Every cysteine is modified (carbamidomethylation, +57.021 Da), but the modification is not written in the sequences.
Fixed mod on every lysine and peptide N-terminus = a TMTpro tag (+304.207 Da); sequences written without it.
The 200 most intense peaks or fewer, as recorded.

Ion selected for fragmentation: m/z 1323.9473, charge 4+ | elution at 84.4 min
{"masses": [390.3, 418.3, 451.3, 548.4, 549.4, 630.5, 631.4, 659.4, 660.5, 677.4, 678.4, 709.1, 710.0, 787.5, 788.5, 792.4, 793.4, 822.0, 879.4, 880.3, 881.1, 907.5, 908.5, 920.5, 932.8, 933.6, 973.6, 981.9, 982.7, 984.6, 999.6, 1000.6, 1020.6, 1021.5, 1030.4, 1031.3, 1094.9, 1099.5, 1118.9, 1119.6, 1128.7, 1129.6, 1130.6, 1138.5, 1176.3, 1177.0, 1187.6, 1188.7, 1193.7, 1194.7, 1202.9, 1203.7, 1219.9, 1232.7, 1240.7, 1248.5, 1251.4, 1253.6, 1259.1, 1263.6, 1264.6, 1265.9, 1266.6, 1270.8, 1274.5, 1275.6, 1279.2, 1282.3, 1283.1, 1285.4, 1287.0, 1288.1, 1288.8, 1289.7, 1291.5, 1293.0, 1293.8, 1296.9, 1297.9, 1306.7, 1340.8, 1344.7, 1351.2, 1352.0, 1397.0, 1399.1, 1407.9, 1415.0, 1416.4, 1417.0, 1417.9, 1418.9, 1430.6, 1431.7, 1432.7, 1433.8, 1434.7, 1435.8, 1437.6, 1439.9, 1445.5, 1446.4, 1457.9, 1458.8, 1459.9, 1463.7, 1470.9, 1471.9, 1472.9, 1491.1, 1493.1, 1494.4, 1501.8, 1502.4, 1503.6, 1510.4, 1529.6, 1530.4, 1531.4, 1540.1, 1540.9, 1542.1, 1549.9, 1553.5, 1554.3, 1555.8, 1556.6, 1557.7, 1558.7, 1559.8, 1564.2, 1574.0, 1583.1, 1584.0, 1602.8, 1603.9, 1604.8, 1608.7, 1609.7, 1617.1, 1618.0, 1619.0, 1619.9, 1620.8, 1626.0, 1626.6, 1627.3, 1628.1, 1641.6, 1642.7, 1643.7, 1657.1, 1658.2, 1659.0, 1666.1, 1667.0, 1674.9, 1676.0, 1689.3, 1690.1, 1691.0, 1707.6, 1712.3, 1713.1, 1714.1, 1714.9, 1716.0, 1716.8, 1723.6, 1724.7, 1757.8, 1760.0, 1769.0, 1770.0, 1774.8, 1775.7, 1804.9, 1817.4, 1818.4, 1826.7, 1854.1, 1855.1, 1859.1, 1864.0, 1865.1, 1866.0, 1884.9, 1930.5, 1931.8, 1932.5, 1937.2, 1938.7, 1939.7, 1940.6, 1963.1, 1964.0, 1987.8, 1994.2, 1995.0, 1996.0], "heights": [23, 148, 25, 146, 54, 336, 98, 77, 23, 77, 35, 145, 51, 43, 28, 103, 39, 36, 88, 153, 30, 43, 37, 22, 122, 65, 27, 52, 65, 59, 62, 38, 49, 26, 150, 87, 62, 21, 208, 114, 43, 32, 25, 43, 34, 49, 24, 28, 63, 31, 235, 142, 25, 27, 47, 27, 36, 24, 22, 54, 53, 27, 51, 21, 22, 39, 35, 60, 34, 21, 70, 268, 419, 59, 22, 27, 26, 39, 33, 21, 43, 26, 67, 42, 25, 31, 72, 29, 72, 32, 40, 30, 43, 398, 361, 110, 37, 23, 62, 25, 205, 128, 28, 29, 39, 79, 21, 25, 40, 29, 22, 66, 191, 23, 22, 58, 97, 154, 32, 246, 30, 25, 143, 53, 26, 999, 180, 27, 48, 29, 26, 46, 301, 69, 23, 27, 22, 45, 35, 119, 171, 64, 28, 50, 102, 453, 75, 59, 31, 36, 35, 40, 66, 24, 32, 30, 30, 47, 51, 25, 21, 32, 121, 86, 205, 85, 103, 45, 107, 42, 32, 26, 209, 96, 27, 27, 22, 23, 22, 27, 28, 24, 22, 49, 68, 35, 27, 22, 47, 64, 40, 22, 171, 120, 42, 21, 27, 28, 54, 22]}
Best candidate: IPDPSAVKPEDWDESEPAQIEDSSVVKPAGWLDDEPK
Confidence: firm
Modified residues: only the fixed ones
Molecular formula: C212[13C]28H371N47[15N]8O77
Intensity explained: 27%
Bonds covered: 18 of 36
Precursor neutral mass: 5291.760 Da
Order not shown by the fragments: P2-D3, P4-V7, P9-D11, W12-D13, E14-E16, P17-D22, S23-V25, P28-A29, G30-W31
Ions assigned: b1 = 418.3, y1 = 451.3, y2 = 548.4, y2 M+1 = 549.4, b3 = 630.5, b3 M+1 = 631.4, y3 = 677.4, y3 M+1 = 678.4, b8 2+ = 709.1, y4 = 792.4, y4 M+1 = 793.4, b11 2+ = 879.4, y5 = 907.5, y11 2+ = 932.8, b7 = 984.6, y6 = 1020.6, y6 M+1 = 1021.5, y15 2+ = 1118.9, b16 2+ = 1202.9, y8 = 1263.6, y8 M+1 = 1264.6, b27 3+ or y18-H2O 2+ = 1288.1, b8 = 1417.0, y10 = 1431.7, y10 M+1 = 1432.7, y21 2+ = 1445.5, b22 2+ = 1529.6, y24 2+ = 1618.0, b10-NH3 or y36 3+ = 1626.0, y11 = 1864.0, y11 M+1 = 1865.1, y12 = 1963.1, y12 M+1 = 1964.0

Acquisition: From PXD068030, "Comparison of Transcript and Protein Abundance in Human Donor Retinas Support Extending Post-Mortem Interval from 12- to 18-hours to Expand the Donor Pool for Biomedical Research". The sample was prepared from Homo sapiens. The sample: material: retina (macular punch inferior to fovea); mixed in multiplex: post-mortem interval 12 h and 18 h, 7 donors; fraction: high pH fraction 27% acetonitrile. The peptides come from proteins digested with trypsin. Which instrument and fragmentation? Orbitrap Eclipse and CID. MS2 resolution: low (0.5 m/z tolerance).